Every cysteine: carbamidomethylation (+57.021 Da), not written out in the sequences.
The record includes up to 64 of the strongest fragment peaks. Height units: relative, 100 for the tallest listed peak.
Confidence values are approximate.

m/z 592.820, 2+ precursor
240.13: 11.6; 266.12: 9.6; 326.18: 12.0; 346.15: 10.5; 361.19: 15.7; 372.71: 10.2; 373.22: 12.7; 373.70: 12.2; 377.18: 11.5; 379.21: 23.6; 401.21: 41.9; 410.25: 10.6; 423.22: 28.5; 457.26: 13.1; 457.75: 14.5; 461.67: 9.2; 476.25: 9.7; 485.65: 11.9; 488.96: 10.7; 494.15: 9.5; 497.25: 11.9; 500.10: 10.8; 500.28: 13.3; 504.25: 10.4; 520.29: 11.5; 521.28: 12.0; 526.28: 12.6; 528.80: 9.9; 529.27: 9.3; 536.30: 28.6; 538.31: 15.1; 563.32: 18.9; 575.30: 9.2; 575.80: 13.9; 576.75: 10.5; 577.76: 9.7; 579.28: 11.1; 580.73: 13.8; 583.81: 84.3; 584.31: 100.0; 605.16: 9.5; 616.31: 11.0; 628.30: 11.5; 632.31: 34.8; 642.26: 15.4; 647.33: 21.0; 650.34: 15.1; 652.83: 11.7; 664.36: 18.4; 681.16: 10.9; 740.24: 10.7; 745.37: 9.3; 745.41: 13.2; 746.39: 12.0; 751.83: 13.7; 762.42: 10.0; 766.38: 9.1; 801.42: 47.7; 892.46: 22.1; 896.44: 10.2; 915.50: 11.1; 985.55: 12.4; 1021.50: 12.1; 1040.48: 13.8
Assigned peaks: 423.22 = y3, 536.30 = y4, 664.36 = y5, 801.42 = y6, 401.21 = y6²⁺, 985.55 = y8, 528.80 = y9²⁺, 521.28 = b5, 762.42 = b7, 647.33 = y5-NH3, 520.29 = y9-NH3²⁺, 504.25 = b5-NH3, 632.31 = b6-NH3, 745.41 = b7-NH3, 372.71 = b7-H2O²⁺, 892.46 = b8-NH3, 1021.50 = b9-NH3, 583.81 = prec-H2O²⁺, 584.31 = prec-NH3²⁺, 266.12 = internal HQ, 379.21 = internal LHQ, 526.28 = internal HQLF
Interpretation: QAALHQLFEK
Estimated confidence: 0.99
Close rivals: none found
Mods: none
Share of listed intensity explained: 54%
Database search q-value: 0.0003

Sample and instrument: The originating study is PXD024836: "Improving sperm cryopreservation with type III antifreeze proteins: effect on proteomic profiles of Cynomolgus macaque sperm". Conditions of this sample: organism: Macaca fascicularis; material: sperm. The proteins underwent trypsin digestion. Mass spectrometer: timsTOF Pro.